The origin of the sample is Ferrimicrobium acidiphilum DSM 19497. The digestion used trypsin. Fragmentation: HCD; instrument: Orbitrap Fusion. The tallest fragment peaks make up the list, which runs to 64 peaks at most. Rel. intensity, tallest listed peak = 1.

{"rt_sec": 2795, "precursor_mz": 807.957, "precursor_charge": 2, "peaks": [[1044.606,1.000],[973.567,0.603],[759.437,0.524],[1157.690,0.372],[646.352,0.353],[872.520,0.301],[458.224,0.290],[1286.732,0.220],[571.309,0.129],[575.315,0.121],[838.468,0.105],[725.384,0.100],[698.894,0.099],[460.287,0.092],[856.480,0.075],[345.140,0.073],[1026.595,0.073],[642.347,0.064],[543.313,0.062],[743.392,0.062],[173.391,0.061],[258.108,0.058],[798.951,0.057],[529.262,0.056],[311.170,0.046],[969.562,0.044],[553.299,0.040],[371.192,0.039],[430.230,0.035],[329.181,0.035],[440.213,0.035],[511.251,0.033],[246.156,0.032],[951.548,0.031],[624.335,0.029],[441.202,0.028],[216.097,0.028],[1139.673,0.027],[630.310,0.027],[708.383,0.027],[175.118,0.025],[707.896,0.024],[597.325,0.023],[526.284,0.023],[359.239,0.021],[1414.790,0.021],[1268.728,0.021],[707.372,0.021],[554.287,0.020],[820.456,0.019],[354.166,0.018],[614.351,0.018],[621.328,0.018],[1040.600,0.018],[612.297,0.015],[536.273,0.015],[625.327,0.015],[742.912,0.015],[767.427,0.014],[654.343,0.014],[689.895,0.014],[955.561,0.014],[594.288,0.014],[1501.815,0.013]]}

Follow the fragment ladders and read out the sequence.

Precursor neutral mass is 1613.899 Da (m/z 807.957, charge state 2+).

Starting from water plus a proton (19.018), the y series reads from the C-terminus:
y1 175.118: +156.100 = R
y2 246.156: +71.038 = A
y3 359.239: +113.083 = L/I
y4 460.287: +101.048 = T
y5 575.315: +115.028 = D
y6 646.352: +71.037 = A
y7 759.437: +113.085 = L/I
y8 872.520: +113.083 = L/I
y9 973.567: +101.047 = T
y10 1044.606: +71.039 = A
y11 1157.690: +113.084 = L/I
y12 1286.732: +129.042 = E
y13 1414.790: +128.058 = Q
y14 1501.815: +87.025 = S
Mass difference, last y ion to MH+: 113.09 = L/I

In the b series, reading runs from the N-terminus and begins at a proton (1.007):
b? 329.181: +328.174 = an unresolved gap
b? 458.224: +129.043 = E
b? 571.309: +113.085 = L/I
b? 642.347: +71.038 = A
b? 743.392: +101.045 = T
b? 856.480: +113.088 = L/I
b? 969.562: +113.082 = L/I
b? 1040.600: +71.038 = A

Match = LSQEIATLLADTLAR, mass (calc.) = 1613.899 Da. These steps cannot tell L from I.

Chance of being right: 0.99
Identified fragments:
* 175.118 = y_1
* 246.156 = y_2
* 359.239 = y_3
* 460.287 = y_4
* 575.315 = y_5
* 646.352 = y_6
* 759.437 = y_7
* 872.520 = y_8
* 973.567 = y_9
* 1044.606 = y_10
* 1157.690 = y_11
* 1286.732 = y_12
* 1414.790 = y_13
* 707.896 = y_13++
* 1501.815 = y_14
* 329.181 = b_3
* 458.224 = b_4
* 571.309 = b_5
* 642.347 = b_6
* 743.392 = b_7
* 856.480 = b_8
* 969.562 = b_9
* 1040.600 = b_10
* 955.561 = y_9-H2O
* 1026.595 = y_10-H2O
* 1139.673 = y_11-H2O
* 1268.728 = y_12-H2O
* 698.894 = y_13-H2O++
* 311.170 = b_3-H2O
* 440.213 = b_4-H2O
* 441.202 = b_4-NH3
* 553.299 = b_5-H2O
* 554.287 = b_5-NH3
* 624.335 = b_6-H2O
* 725.384 = b_7-H2O
* 838.468 = b_8-H2O
* 951.548 = b_9-H2O
* 430.230 = a_4
* 543.313 = a_5
* 614.351 = a_6
* 798.951 = p-H2O++
* 216.097 = int(SQ)
* 258.108 = int(QE)
* 345.140 = int(SQE)
* 371.192 = int(QEI)